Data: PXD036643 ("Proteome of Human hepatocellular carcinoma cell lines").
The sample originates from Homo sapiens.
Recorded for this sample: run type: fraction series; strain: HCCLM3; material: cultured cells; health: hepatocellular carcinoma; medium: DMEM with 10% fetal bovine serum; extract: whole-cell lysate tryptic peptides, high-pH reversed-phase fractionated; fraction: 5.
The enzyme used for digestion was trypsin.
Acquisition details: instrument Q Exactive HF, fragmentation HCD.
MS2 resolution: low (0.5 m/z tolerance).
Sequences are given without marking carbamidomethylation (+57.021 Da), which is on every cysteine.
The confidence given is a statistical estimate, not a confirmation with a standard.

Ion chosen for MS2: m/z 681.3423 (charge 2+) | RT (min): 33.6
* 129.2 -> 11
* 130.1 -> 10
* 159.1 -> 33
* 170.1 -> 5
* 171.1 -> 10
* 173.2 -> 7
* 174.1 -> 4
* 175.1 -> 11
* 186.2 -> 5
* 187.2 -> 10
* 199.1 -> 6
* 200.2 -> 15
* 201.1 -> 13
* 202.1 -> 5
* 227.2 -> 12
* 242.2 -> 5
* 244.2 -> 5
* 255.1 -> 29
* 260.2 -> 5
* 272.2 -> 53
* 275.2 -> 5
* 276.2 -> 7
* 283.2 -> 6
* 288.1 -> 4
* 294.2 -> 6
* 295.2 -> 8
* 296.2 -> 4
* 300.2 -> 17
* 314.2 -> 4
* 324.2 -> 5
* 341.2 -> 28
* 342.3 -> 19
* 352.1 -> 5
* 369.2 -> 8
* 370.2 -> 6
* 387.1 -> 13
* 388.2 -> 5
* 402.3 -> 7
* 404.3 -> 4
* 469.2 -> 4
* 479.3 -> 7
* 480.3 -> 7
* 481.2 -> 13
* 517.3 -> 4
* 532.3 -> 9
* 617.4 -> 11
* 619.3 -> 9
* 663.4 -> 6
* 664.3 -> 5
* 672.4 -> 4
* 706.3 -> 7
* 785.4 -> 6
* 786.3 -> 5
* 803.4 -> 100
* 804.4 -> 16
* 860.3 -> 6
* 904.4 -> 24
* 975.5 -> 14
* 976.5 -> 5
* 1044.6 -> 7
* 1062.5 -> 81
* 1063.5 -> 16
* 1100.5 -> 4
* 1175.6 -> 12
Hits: {"WLSATPSSGASAAR": "high, 99%"}
Modified residues: none; Molecular formula: C58H92N18O20; Share of listed intensity explained: 54%; Bond coverage: 10 of 13; Protein match: Death-inducer obliterator 1 (DIDO1, Q9BTC0); Position in protein: 599-612; Species: Homo sapiens; Precursor neutral mass: 1360.670 Da
Annotation: 803.4 = y9 | 1062.5 = y12 | 272.2 = a2 | 904.4 = y10 | 300.2 = b2 | 1063.5 = y12 M+1 | 804.4 = y9 M+1 | 975.5 = y11 | 387.1 = b3 | 1175.6 = y13 | 175.1 = y1 | 619.3 = y7 | 532.3 = y6 | 369.2 = b3-H2O | 402.3 = y9++ | 1044.6 = y12-H2O | 706.3 = y8 | 785.4 = y9-H2O | 283.2 = b2-NH3 | 976.5 = y11 M+1 | 404.3 = y4 | 672.4 = parent-H2O++